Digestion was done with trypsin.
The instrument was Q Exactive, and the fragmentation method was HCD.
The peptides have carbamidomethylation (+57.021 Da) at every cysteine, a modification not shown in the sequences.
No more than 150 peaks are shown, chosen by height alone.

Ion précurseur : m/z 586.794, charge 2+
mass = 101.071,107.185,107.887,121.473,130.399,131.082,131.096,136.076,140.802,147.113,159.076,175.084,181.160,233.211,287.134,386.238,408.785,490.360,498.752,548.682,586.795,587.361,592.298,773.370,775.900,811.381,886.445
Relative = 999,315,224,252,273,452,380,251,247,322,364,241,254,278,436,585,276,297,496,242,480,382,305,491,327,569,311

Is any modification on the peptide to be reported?
Nope.

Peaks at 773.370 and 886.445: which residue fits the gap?
gap=113.075; residue=leucine or isoleucine (L/I); residue mass=113.084

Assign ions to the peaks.
147.113: y1
386.238: y4
773.370: y7
886.445: y8
159.076: b2
287.134: b3
498.752: y9-H2O^2
131.082: a2
586.795: p^2
101.071: imm. Q

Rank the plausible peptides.
1. SAQLEEEPAAK (confident)

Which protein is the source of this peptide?
ABC transporter domain-containing protein (LOC112294036, A9SDL5), residues 85 to 95.

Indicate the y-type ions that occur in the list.
y1, y4, y7 and y8.

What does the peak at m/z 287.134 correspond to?
m/z 287.134 is assigned as b3, that is, the first 3 residues (SAQ), charge 1+.

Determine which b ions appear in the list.
b2 and b3.